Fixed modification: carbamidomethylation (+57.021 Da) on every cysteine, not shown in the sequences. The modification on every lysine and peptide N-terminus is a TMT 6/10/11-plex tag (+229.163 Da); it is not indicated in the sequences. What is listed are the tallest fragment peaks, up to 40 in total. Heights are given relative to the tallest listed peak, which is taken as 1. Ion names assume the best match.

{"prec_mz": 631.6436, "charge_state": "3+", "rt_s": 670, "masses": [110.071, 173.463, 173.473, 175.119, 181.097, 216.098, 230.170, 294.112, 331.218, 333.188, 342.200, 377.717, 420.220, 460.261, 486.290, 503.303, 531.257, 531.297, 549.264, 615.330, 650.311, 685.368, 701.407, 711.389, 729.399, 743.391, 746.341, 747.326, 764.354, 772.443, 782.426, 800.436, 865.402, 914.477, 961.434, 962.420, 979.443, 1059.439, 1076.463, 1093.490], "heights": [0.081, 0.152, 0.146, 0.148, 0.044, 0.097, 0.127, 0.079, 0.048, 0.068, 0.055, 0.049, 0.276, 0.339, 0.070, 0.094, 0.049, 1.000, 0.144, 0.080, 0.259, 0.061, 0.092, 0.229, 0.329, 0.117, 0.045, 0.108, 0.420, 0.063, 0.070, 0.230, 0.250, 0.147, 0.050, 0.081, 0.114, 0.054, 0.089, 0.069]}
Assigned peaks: y1 +R (175.119), y3 +SA (333.188), y4 +S (420.220), y5 +E (549.264), y6 +T (650.311), y7 +N (764.354), y8 +T (865.402), y9 +N (979.443), y10 +N (1093.490), b1 +T (331.218), b2 +E (460.261), b3 +A (531.297), b5 +PT (729.399), b6 +A (800.436), b7 +N (914.477), y5-18 (531.257), y7-18 (746.341), y7-17 (747.326), y9-18 (961.434), y9-17 (962.420), y10-17 (1076.463), b5-18 (711.389), b6-18 (782.426), a3 (503.303), a5 (701.407), a6 (772.443), int. NT (216.098), tag ion (230.170)
Best candidate: TEAPTANNTNTESSAR
Posterior probability: 99%
Modified residues: only the fixed ones; Theoretical neutral mass: 1891.9075 Da; Intensity explained: 84%; Bond coverage: 13 of 15; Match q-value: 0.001; Source protein: Uncharacterized protein (CTHT_0025970, G0S697); Residues: 20-35; Precursor neutral mass: 1891.909 Da; Order taken from the database: P4-T5, S14-A15

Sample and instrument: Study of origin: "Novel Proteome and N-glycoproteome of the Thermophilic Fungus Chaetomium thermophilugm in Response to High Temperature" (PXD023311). The origin of the sample is Thermochaetoides thermophila. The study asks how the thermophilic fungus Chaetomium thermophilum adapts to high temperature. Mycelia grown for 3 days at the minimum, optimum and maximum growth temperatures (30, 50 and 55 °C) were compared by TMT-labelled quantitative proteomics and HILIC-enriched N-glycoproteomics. The sample was digested using trypsin. Measured on Q Exactive Plus (HCD).